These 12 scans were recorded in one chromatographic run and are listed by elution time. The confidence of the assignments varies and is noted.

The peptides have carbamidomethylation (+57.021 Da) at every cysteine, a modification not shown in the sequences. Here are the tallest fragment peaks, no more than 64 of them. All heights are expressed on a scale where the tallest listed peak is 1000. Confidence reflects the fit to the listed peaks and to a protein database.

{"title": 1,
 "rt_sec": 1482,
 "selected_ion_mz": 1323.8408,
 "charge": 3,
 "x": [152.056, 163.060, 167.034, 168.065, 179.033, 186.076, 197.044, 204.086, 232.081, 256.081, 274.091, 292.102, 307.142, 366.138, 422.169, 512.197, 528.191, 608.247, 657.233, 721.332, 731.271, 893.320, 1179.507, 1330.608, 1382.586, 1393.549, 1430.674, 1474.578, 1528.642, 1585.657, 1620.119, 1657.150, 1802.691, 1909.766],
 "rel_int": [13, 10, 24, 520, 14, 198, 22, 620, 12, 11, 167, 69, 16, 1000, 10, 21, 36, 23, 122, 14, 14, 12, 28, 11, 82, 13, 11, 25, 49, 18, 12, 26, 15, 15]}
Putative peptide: GN(+2790.00)ESALWDCK (prob. 0.90)
Mods: an N-glycan of composition HexNAc6Hex7Fuc1NeuAc1 on N2; Explained intensity: 92%; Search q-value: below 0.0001; Order taken from the database: G1-A5, C9-K10
Explained peaks:
168.065 oxonium HexNAc-2H2O
186.076 oxonium HexNAc-H2O
204.086 oxonium HexNAc
274.091 oxonium NeuAc-H2O
292.102 oxonium NeuAc
307.142 y2
366.138 oxonium HexHexNAc
422.169 y3
512.197 oxonium HexHexNAcFuc
528.191 oxonium Hex2HexNAc
608.247 y4
657.233 oxonium HexHexNAcNeuAc
721.332 y5
1179.507 Y0
1382.586 Y1
1528.642 Y1+Fuc
1585.657 Y2
1909.766 Y4

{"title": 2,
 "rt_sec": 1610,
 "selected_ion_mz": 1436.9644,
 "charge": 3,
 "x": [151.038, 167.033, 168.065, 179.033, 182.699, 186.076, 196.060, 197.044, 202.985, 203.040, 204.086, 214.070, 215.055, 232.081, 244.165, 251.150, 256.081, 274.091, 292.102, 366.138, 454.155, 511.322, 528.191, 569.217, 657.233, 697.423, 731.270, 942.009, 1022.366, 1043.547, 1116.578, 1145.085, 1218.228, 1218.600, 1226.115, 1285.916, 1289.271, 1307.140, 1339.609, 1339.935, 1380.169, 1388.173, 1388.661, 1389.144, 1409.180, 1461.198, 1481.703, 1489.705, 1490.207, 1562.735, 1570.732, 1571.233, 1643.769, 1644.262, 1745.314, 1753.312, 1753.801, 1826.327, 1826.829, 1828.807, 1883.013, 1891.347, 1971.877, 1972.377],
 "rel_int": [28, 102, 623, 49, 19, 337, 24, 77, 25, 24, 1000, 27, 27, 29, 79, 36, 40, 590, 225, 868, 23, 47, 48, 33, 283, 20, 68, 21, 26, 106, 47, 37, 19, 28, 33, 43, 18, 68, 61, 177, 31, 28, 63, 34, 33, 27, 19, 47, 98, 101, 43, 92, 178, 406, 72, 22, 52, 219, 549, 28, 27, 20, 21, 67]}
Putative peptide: LHINHNN(+2424.87)LTESVGPLPK as its M+1 isotope (prob. 0.90)
Mods: an N-glycan of composition HexNAc5Hex6Fuc1NeuAc1 on N7; Explained intensity: 59%; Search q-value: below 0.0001; Order taken from the database: L1-H2, I3-E10, S11-V12, G13-L15, P16-K17
Explained peaks:
168.065 oxonium HexNAc-2H2O
186.076 oxonium HexNAc-H2O
204.086 oxonium HexNAc
244.165 y2
251.150 b2
274.091 oxonium NeuAc-H2O
292.102 oxonium NeuAc
366.138 oxonium HexHexNAc
511.322 y5
528.191 oxonium Hex2HexNAc
657.233 oxonium HexHexNAcNeuAc
697.423 y7
942.009 Y0++
1043.547 Y1++
1116.578 Y1+Fuc++
1145.085 Y2++
1226.115 Y3++
1307.140 Y4++
1388.173 Y5++
1883.013 Y0

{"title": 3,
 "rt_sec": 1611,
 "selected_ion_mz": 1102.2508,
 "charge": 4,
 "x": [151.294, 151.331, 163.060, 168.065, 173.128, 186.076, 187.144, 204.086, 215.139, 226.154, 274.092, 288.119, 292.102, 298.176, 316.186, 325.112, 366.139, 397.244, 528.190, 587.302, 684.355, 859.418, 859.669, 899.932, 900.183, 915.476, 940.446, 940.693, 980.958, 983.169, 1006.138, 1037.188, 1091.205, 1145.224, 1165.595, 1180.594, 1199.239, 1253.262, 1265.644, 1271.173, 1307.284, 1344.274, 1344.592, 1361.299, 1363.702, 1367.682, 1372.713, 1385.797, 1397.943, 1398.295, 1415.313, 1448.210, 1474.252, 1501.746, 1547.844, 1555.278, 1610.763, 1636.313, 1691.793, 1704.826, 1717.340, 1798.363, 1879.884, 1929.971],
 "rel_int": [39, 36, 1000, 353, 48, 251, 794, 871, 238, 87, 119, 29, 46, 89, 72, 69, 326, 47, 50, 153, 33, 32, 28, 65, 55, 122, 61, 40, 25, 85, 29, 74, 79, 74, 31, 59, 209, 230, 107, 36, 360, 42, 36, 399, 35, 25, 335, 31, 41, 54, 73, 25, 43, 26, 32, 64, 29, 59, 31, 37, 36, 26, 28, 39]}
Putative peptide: unidentified

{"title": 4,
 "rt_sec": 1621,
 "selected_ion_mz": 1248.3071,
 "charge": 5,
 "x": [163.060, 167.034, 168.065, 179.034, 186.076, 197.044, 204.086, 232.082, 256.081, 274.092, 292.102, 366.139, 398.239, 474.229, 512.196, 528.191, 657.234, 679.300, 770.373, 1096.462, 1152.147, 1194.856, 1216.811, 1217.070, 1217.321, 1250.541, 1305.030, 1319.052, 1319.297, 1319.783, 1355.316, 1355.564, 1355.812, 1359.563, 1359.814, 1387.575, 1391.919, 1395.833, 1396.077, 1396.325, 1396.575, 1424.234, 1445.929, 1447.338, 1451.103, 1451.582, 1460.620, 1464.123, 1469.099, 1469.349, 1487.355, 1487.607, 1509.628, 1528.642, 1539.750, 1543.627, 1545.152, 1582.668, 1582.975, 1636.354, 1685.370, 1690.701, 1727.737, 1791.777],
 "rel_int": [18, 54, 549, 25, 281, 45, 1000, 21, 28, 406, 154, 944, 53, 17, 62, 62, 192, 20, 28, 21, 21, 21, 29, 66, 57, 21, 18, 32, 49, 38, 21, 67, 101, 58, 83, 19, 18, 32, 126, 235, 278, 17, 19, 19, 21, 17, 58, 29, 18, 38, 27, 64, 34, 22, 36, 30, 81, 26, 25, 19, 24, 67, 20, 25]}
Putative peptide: not identified

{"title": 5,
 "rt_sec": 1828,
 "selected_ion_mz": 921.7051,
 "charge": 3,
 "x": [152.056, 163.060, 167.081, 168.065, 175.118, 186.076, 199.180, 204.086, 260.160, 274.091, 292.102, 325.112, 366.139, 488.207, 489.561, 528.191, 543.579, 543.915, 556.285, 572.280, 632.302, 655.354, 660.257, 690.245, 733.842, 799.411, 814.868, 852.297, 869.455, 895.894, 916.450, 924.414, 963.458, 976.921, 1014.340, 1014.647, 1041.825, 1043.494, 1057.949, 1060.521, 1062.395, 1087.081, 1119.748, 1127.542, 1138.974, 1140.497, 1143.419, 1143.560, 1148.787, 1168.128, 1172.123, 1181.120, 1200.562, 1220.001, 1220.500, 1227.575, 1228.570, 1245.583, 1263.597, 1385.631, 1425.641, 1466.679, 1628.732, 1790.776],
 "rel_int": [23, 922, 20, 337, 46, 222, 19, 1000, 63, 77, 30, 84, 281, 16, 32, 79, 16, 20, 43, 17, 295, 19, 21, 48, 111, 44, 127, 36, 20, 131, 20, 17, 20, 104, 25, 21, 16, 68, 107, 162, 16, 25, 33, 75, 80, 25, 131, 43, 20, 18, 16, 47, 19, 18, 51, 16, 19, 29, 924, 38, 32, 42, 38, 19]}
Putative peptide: FNGSVSFFR carrying about 1703 Da of N-glycan of unsettled composition (prob. 0.90)
Explained peaks:
168.065 oxonium HexNAc-2H2O
175.118 y1
186.076 oxonium HexNAc-H2O
204.086 oxonium HexNAc
366.139 oxonium HexHexNAc
488.207 b5-NH3
489.561 Y2+++
528.191 oxonium Hex2HexNAc
543.579 Y3+++
543.915 Y3+++ isotope
556.285 y4
632.302 Y1++
655.354 y5
733.842 Y2++
799.411 y7
814.868 Y3++
895.894 Y4++
976.921 Y5++
1060.521 Y0
1263.597 Y1
1466.679 Y2
1628.732 Y3
1790.776 Y4

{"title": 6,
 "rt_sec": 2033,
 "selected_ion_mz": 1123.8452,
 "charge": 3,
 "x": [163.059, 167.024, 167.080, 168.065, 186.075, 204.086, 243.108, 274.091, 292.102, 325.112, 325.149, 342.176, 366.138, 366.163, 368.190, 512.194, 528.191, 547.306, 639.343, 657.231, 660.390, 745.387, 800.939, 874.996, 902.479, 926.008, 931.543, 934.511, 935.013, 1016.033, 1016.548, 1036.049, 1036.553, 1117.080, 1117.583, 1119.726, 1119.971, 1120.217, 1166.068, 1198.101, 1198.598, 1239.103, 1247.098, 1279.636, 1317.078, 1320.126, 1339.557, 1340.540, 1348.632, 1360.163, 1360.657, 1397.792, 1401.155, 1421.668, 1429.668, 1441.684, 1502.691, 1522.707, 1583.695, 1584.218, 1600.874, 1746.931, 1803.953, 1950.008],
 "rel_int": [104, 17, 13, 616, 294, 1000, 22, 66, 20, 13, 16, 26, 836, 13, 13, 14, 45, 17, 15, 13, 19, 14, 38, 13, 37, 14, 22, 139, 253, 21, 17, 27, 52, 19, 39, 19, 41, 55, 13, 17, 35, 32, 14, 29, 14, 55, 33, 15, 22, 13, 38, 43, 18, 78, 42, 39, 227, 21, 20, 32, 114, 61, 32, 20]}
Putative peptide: VPGNVTAVLGETLK, glycosylated (about 1972 Da of glycan, composition uncertain) (prob. 0.90)
Explained peaks:
168.065 oxonium HexNAc-2H2O
186.075 oxonium HexNAc-H2O
204.086 oxonium HexNAc
366.138 oxonium HexHexNAc
368.190 b4
512.194 oxonium HexHexNAcFuc
528.191 oxonium Hex2HexNAc
547.306 y5
639.343 b7
660.390 y6
800.939 Y1++
902.479 Y2++
931.543 y9
1397.792 Y0
1600.874 Y1
1746.931 Y1+Fuc
1803.953 Y2
1950.008 Y2+Fuc

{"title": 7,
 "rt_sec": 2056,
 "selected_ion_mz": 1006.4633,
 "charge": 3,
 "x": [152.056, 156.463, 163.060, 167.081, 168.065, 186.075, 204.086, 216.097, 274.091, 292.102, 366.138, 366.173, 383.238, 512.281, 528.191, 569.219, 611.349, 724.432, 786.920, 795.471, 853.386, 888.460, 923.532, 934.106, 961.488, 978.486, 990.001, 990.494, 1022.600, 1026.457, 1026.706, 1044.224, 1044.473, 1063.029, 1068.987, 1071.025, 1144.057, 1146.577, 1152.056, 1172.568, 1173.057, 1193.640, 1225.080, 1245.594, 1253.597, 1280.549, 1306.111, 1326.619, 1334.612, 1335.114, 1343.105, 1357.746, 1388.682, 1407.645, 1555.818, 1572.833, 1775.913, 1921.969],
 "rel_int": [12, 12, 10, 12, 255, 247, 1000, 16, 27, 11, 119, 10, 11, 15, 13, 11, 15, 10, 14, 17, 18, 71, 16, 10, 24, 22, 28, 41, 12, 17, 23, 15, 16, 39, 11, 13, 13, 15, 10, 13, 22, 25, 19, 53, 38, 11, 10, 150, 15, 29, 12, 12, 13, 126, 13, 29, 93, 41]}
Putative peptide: TNSTFVQALVEHVK carrying about 1445 Da of N-glycan of unsettled composition (prob. 0.90)
Explained peaks:
168.065 oxonium HexNAc-2H2O
186.075 oxonium HexNAc-H2O
204.086 oxonium HexNAc
216.097 b2
366.138 oxonium HexHexNAc
383.238 y3
512.281 y4
528.191 oxonium Hex2HexNAc
611.349 y5
724.432 y6
786.920 Y0++
795.471 y7
888.460 Y1++
923.532 y8
961.488 Y1+Fuc++
990.001 Y2++
1022.600 y9
1063.029 Y2+Fuc++
1071.025 Y3++
1152.056 Y4++
1357.746 y12
1572.833 Y0
1775.913 Y1
1921.969 Y1+Fuc

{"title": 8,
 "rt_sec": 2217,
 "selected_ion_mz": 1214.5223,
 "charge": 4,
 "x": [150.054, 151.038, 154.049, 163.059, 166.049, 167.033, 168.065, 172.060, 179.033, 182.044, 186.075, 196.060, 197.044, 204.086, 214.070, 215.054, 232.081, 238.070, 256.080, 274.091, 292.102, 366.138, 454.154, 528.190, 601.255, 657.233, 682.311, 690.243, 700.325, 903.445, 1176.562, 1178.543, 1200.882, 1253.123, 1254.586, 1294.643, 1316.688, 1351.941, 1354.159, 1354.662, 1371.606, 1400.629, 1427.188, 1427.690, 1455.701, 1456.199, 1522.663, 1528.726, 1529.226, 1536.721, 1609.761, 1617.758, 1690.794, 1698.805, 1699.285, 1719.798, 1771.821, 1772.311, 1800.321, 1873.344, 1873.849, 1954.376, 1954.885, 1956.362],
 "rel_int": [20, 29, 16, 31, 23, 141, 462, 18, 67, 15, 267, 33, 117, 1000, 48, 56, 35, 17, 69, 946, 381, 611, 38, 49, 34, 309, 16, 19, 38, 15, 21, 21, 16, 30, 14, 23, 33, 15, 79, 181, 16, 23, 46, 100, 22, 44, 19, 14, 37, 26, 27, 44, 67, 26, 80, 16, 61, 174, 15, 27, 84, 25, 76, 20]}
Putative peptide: none found

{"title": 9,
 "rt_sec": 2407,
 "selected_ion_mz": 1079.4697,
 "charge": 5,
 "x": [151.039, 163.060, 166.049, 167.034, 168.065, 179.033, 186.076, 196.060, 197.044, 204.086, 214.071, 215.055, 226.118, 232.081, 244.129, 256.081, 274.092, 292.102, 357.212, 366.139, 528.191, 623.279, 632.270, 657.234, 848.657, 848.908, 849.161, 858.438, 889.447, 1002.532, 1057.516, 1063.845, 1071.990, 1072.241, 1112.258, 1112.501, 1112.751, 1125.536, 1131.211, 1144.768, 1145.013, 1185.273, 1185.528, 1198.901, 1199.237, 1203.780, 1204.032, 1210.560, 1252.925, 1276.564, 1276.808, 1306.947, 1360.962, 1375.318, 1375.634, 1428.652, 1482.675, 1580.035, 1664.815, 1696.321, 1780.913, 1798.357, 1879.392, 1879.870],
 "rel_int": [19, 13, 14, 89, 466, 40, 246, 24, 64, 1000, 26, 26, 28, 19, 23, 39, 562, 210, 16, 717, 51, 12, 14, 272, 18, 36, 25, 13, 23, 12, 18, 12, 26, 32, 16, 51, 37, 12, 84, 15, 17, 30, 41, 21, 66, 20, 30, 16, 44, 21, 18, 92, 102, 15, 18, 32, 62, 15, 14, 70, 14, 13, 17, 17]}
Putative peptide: DKICDLLVANNHFAHFFAPQN(+2204.77)LTNM(+15.99)NK (prob. 0.90)
Mods: an N-glycan of composition HexNAc4Hex5NeuAc2 on N21 and oxidation on M25; Explained intensity: 81%; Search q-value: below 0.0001; Order taken from the database: D1-K2, C4-D5, V8-A18, P19-L22, T23-K27
Explained peaks:
168.065 oxonium HexNAc-2H2O
186.076 oxonium HexNAc-H2O
204.086 oxonium HexNAc
226.118 b2-H2O
244.129 b2
274.092 oxonium NeuAc-H2O
292.102 oxonium NeuAc
357.212 b3
366.139 oxonium HexHexNAc
528.191 oxonium Hex2HexNAc
623.279 y5
632.270 b5
657.234 oxonium HexHexNAcNeuAc
848.657 Y1++++
848.908 Y1++++ isotope
849.161 Y1++++ 2nd isotope
858.438 b7
1057.516 b18++
1071.990 y18-H2O++
1131.211 Y1+++
1198.901 Y2+++
1199.237 Y2+++ isotope
1252.925 Y3+++
1306.947 Y4+++
1360.962 Y5+++
1696.321 Y1++

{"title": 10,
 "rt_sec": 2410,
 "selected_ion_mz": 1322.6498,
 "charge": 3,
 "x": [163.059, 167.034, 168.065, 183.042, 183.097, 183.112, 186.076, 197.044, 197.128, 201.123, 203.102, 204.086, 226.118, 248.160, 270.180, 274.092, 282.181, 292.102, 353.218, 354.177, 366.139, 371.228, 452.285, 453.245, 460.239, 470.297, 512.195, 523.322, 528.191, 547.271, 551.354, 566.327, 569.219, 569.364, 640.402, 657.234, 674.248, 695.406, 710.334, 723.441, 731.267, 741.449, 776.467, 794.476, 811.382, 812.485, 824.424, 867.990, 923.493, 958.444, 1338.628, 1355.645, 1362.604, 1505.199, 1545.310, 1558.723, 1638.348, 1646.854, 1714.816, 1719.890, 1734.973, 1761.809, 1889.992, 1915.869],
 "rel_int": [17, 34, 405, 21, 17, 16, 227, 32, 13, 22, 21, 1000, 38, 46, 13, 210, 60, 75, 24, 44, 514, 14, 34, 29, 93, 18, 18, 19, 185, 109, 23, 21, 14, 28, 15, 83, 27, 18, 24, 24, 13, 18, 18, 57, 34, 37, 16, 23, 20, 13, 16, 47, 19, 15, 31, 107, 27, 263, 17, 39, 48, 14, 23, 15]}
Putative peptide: VTVLGVATAPQQVLSNGVPVSNFTYSPDTK with an N-glycan of about 876 Da, composition not settled (prob. 0.90)
Explained peaks:
168.065 oxonium HexNAc-2H2O
183.112 b2-H2O
186.076 oxonium HexNAc-H2O
197.128 internal-VP
201.123 b2
204.086 oxonium HexNAc
226.118 internal-PQ
248.160 y2
270.180 internal-VLG
282.181 b3-H2O
353.218 internal-GVPV
354.177 internal-PQQ
366.139 oxonium HexHexNAc
371.228 internal-TVLG
452.285 b5-H2O
453.245 internal-PQQV
460.239 y4
470.297 b5
512.195 oxonium HexHexNAcFuc
528.191 oxonium Hex2HexNAc
547.271 y5
551.354 b6-H2O
566.327 internal-PQQVL
569.364 b6
640.402 b7
710.334 y6
723.441 b8-H2O
741.449 b8
794.476 b9-H2O
811.382 y7
812.485 b9
958.444 y8
1338.628 y12-NH3
1355.645 y12
1545.310 Y0++
1646.854 Y1++
1719.890 Y1+Fuc++
1734.973 b18

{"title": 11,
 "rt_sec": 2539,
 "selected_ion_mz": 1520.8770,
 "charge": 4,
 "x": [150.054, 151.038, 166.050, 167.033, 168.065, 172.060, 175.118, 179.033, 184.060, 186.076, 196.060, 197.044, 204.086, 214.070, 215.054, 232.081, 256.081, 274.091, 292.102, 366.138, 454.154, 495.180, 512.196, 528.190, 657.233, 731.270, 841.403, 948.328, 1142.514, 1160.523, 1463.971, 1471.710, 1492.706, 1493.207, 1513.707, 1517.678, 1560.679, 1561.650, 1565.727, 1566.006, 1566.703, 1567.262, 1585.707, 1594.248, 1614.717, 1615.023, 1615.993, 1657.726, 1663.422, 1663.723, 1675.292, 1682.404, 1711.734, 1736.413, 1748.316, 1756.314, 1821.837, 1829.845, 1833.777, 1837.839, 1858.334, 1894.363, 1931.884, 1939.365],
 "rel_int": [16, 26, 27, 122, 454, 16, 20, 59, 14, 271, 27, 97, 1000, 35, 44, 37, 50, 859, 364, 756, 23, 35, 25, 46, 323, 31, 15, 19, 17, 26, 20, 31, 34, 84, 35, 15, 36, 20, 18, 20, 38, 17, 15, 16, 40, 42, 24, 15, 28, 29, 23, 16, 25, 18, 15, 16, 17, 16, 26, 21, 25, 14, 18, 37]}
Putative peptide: unidentified

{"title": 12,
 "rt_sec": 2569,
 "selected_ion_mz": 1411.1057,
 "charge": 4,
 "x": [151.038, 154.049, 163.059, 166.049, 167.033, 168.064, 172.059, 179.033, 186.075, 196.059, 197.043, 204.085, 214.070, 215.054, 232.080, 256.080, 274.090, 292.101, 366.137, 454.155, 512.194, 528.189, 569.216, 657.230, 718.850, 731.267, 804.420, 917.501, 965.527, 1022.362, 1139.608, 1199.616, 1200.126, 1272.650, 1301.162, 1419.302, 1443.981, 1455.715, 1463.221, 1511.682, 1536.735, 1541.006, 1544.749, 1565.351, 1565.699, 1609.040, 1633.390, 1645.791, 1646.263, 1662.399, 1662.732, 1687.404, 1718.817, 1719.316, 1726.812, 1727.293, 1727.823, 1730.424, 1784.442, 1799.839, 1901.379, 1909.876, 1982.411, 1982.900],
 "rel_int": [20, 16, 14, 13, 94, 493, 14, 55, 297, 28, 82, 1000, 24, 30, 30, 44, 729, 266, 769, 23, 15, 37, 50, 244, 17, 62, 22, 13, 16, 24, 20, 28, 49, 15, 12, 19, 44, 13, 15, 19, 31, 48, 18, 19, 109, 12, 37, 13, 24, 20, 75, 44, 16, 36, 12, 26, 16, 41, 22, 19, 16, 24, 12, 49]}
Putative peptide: unidentified

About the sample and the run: The protease here was trypsin. Ions fragmented via HCD.